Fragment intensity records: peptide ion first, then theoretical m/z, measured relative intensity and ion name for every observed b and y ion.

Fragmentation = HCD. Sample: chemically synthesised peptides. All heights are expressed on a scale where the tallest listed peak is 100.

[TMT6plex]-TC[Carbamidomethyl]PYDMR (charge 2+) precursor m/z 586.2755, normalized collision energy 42
175.119 21 y1
306.159 100 y2
331.218 10 b1
491.249 22 b2
588.301 1 b3
681.302 3 y5
751.365 3 b4
841.333 2 y6
866.392 16 b5

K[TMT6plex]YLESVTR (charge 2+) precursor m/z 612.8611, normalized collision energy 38
175.119 100 y1
276.167 11 y2
375.235 4 y3
382.231 4 b4²⁺
425.747 5 b5²⁺
462.267 64 y4
521.328 53 b2
525.805 5 b7²⁺
634.413 35 b3
704.394 8 y6
763.455 49 b4
850.487 35 b5
867.457 6 y7
949.556 16 b6

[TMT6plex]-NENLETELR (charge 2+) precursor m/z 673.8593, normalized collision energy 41
175.119 95 y1
288.203 100 y2
344.213 29 b1
417.246 6 y3
473.256 35 b2
518.293 30 y4
587.299 79 b3
647.336 8 y5
700.383 41 b4
760.420 7 y6
829.425 41 b5
874.463 17 y7
930.473 17 b6
1003.505 7 y8
1059.516 15 b7

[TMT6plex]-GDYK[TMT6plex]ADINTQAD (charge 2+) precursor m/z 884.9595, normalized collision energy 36
134.045 3 y1
287.192 2 b1
333.140 1 y3
402.219 21 b2
554.806 100 b6²⁺
565.282 3 b3
611.348 11 b7²⁺
668.369 34 b8²⁺
718.893 18 b9²⁺
782.922 27 b10²⁺
818.441 8 b11²⁺
922.540 2 b4
993.577 2 b5
1108.604 8 b6
1221.688 2 b7
1335.731 4 b8
1367.700 2 y10

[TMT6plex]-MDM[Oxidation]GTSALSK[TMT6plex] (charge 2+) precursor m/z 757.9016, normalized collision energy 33
361.211 33 b1
376.276 43 y1
463.308 40 y2
476.238 100 b2
576.392 25 y3
623.273 8 b3
647.429 20 y4
680.294 3 b4
734.461 34 y5
781.342 4 b5
835.509 7 y6
868.374 3 b6
892.530 20 y7
939.411 7 b7
1039.566 11 y8
1052.495 7 b8
1139.527 3 b9
1154.592 5 y9